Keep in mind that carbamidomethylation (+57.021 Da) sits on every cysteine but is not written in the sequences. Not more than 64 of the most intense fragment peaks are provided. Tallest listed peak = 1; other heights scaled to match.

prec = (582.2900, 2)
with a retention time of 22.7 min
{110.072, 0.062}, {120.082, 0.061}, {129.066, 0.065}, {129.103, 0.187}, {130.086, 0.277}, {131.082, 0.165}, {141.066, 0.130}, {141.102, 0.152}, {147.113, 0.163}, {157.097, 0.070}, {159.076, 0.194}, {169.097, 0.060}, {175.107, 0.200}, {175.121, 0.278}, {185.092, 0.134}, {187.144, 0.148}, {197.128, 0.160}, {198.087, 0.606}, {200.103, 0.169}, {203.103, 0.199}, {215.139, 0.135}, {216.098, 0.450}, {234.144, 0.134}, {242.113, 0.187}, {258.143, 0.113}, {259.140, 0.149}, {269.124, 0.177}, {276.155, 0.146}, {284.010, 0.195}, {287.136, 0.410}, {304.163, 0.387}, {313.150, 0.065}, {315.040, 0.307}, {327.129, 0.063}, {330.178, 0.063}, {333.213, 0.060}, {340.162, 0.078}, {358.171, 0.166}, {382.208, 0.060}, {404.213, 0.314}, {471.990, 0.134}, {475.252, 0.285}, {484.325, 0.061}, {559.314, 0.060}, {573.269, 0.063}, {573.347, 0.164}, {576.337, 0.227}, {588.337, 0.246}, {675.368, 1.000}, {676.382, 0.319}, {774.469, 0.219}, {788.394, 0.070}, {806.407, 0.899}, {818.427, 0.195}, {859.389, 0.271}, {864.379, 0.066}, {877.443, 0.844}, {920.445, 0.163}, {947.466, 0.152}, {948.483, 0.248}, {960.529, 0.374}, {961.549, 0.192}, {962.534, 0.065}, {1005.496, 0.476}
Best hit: ASGAAMSLAGAEK
Estimated probability: 0.99
Modifications: none | Elemental formula: C47H82N14O18S | Calculated monoisotopic mass: 1162.5652 Da | Error: +0.2 ppm | Explained intensity: 58% | Bonds covered: 10 of 12 | Observed mass: 1162.565 Da
Explained peaks:
{110.072, 0.062} [?], {120.082, 0.061} [?], {129.066, 0.065} [internal-GA], {129.103, 0.187} [y1-H2O], {130.086, 0.277} [y1-NH3], {131.082, 0.165} [a2], {141.066, 0.130} [b2-H2O], {141.102, 0.152} [?], {147.113, 0.163} [y1], {157.097, 0.070} [?], {159.076, 0.194} [b2], {169.097, 0.060} [?], {175.107, 0.200} [?], {175.121, 0.278} [?], {185.092, 0.134} [?], {187.144, 0.148} [?], {197.128, 0.160} [?], {198.087, 0.606} [b3-H2O], {200.103, 0.169} [internal-GAA], {203.103, 0.199} [?], {215.139, 0.135} [?], {216.098, 0.450} [b3], {234.144, 0.134} [?], {242.113, 0.187} [?], {258.143, 0.113} [y2-H2O], {259.140, 0.149} [a4], {269.124, 0.177} [b4-H2O], {276.155, 0.146} [y2], {284.010, 0.195} [?], {287.136, 0.410} [b4], {304.163, 0.387} [?], {313.150, 0.065} [?], {315.040, 0.307} [?], {327.129, 0.063} [?], {330.178, 0.063} [a5], {333.213, 0.060} [?], {340.162, 0.078} [b5-H2O], {358.171, 0.166} [b5], {382.208, 0.060} [?], {404.213, 0.314} [y4], {471.990, 0.134} [?], {475.252, 0.285} [y5], {484.325, 0.061} [?], {559.314, 0.060} [?], {573.269, 0.063} [?], {573.347, 0.164} [?], {576.337, 0.227} [?], {588.337, 0.246} [y6], {675.368, 1.000} [y7], {676.382, 0.319} [?], {774.469, 0.219} [?], {788.394, 0.070} [y8-H2O], {806.407, 0.899} [y8], {818.427, 0.195} [?], {859.389, 0.271} [?], {864.379, 0.066} [?], {877.443, 0.844} [y9], {920.445, 0.163} [?], {947.466, 0.152} [?], {948.483, 0.248} [y10], {960.529, 0.374} [?], {961.549, 0.192} [?], {962.534, 0.065} [?], {1005.496, 0.476} [y11]

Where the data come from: The sample analysed here came from Homo sapiens. Dissociation method: HCD.